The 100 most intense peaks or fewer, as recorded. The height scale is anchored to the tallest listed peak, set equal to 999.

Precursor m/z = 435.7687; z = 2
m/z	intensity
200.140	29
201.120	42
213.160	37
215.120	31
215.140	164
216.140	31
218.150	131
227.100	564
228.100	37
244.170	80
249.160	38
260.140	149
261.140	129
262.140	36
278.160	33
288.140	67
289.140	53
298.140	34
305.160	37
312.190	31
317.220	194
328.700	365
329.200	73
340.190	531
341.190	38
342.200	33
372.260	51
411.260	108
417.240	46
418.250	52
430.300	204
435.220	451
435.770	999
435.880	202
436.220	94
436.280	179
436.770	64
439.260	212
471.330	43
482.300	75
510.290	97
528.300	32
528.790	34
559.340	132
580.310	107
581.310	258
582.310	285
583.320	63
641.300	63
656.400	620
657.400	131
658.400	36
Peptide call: TLPEIVAK
Match confidence: 98%
Modifications: none | Elemental formula: C40H71N9O12 | Monoisotopic mass: 869.5222 Da | Error: +0.7 ppm | Explained intensity: 43% | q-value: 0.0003 | Source protein: Mitochondrial proton/calcium exchanger protein (Letm1, Q5XIN6) | Protein positions: 438-445 | Protein's organism: Rattus norvegicus | Observed mass: 869.523 Da | Specificity: one end was not made by the enzyme
Annotated peaks:
- precursor(2+), 435.770
- y6, 656.400
- y6(2+), 328.700
- y4, 430.300
- y3, 317.220
- b2, 215.140
- y5, 559.340
- y2, 218.150
- y6 13C, 657.400
- int(PEIVA), 510.290
- y6(2+) 13C, 329.200
- y2-NH3, 201.120
- y6 13C2, 658.400
- int(EIV), 342.200
- b3, 312.190
- y2-H2O, 200.140

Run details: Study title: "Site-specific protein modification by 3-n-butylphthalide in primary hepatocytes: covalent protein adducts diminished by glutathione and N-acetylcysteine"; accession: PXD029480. Sample organism: Rattus norvegicus. Protease: trypsin. The peptides were measured on Q Exactive HF-X.